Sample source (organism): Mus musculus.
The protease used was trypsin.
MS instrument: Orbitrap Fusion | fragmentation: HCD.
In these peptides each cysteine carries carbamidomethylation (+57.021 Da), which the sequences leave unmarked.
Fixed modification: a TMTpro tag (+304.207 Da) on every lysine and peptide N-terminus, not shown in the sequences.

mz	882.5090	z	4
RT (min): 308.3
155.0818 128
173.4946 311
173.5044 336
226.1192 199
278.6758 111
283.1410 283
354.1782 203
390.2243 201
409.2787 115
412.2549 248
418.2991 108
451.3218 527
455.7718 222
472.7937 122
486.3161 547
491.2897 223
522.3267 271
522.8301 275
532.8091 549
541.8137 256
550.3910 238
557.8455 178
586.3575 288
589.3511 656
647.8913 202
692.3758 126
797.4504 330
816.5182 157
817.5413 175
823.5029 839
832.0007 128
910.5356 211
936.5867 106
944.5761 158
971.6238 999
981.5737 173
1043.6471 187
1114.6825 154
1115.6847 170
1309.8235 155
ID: GPPPSGIATLVSGIAGGGAPGQAPGALPGPGLVK, fairly confident, 90%
Mods: only the fixed ones
Formula: C147[13C]14H266N38[15N]4O45
Precursor mass error: -2.8 ppm
Matched intensity: 38%
Backbone bonds with an ion: 9 of 33
Protein match: Dynactin subunit 1 (Dctn1, E9Q586)
Organism: Mus musculus
Neutral mass: 3526.007 Da
Peak assignments: 226.12 internal-GAP, 283.14 internal-PGQ, 354.18 internal-APGQ, 409.28 y5(2+), 451.32 y1, 486.32 y7(2+), 550.39 y2, 797.45 b6, 832.00 y15(2+), 910.54 b7, 971.62 y7, 981.57 b8, 1309.82 y11